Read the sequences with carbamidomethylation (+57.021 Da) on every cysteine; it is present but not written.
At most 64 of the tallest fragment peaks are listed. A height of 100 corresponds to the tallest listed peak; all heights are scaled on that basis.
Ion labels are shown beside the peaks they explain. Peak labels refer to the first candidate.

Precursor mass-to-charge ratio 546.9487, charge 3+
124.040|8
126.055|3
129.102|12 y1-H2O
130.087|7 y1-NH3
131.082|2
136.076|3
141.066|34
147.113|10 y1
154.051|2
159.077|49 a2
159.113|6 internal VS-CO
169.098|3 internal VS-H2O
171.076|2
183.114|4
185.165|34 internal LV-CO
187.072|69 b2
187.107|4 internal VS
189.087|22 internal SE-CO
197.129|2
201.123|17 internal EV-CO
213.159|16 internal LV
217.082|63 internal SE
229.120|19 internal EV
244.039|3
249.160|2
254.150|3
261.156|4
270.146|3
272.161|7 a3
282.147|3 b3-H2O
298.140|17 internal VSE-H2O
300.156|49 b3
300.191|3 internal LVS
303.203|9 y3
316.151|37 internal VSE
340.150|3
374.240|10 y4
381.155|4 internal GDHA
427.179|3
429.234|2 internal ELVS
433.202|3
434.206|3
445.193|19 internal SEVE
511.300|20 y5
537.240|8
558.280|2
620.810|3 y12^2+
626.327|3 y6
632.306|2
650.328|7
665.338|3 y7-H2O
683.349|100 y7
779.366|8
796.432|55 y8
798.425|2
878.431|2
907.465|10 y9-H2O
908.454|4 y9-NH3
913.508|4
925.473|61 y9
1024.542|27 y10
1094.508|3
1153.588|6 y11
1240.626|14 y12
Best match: GELVSEVEIGDHAGVK
Reliability: 0.99
Mods: none
Molecular formula: C70H115N19O26
Cleavages seen: 13 of 15
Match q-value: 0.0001
Protein match: alcohol dehydrogenase (BJF96_g4110, A0A2J8CIU0)

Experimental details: Sample from Verticillium dahliae JR2. Sample details: strain: JR2; material: mycelium; medium: potato dextrose medium; time: 72 h growth; extract: GFP-Trap affinity pull-down. The proteins underwent trypsin digestion. Data acquired on Q Exactive HF. Multiply charged fragments may be listed at their singly charged m/z, since the data were charge-deconvoluted.